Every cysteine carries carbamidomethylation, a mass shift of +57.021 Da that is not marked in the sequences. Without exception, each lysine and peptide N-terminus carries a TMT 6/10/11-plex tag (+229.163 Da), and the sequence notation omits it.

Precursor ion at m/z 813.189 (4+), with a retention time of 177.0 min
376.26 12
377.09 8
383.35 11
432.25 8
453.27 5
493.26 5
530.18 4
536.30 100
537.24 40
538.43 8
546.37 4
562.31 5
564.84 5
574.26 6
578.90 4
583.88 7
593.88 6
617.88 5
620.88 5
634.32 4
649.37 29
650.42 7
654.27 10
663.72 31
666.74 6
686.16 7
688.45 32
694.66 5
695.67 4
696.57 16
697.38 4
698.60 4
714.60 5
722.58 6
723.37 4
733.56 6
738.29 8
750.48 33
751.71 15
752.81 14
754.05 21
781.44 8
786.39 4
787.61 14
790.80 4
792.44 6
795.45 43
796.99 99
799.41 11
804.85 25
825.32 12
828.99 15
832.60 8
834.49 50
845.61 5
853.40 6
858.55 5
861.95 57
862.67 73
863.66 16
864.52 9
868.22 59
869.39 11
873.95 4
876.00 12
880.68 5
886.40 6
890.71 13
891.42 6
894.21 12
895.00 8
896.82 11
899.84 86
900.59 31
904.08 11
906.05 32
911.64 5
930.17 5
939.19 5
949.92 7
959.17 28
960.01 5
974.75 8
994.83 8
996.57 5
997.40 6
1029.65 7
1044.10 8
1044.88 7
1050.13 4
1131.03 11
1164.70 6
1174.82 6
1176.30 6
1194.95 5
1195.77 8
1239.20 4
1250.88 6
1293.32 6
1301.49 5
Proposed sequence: KAYWQVHMDQLEVGNELTLCK
Conf.: 99%
Modified residues: only the fixed ones
Molecular formula: C137[13C]12H236N33[15N]3O40S2
Calculated monoisotopic mass: 3248.7295 Da
Bond coverage: 8 of 20
Measured neutral mass: 3248.727 Da
Stretches of unproven order: K1-L11, G14-E16
Matched peaks:
ion	m/z
y1	376.26
y5^2	432.25
y2	536.30
y2 M+1	537.24
y3	649.37
y3 M+1	650.42
b12^3	663.72
y10^2 or b13^3	696.57
y4	750.48
b17^3	834.49
b18^3	868.22
b11^2	930.17
b20^3	959.17
b12^2	994.83
b13^2	1044.10

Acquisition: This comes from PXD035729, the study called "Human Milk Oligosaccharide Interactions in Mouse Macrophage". Sample: Mus musculus. The sample: strain: RAW 264.7; material: macrophage cells; extract: streptavidin enrichment of probe-crosslinked proteins. Cleaved with trypsin. Note that fragmentation was by CID. Fragment tolerance: 0.5 m/z.